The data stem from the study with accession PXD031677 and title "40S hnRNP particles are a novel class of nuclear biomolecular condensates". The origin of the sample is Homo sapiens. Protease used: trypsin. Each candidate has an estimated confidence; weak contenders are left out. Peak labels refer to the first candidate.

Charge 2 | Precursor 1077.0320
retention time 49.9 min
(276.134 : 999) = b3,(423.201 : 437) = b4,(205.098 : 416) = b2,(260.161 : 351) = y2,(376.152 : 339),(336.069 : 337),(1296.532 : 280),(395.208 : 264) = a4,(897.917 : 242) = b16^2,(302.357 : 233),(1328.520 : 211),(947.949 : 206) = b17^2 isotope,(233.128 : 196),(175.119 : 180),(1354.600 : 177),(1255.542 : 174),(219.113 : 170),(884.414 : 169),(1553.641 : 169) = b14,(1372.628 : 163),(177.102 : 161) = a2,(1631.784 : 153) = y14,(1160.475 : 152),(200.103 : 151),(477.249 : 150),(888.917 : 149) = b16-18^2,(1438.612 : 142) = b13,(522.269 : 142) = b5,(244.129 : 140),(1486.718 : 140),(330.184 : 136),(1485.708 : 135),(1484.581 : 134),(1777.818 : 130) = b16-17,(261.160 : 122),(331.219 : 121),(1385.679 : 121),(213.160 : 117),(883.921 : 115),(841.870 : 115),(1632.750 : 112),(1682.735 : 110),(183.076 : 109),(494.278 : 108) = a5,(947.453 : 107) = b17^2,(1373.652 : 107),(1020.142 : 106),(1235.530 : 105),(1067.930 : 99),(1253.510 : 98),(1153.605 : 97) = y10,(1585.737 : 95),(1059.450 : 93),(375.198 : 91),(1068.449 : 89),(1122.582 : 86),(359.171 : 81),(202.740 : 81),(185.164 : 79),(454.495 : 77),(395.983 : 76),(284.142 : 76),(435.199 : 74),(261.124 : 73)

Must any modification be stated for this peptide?
No, none to report.

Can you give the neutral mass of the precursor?
Mass (neutral) 2152.049 Da, computed as (m/z − 1.00728) × 2.

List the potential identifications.
GFAFVTFDDHDSVDKIVIQ (near certain)

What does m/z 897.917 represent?
The m/z 897.917 peak is b16^2, meaning the first 16 residues (GFAFVTFDDHDSVDKI), charge 2+.

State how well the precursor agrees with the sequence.
Error in ppm: +0.8 (calculated m/z 1077.0311).

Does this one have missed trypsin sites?
The missed-cleavage count is 1, with no cut after K15.

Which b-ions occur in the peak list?
b2, b3, b4, b5, b13, b14, b16 and b17.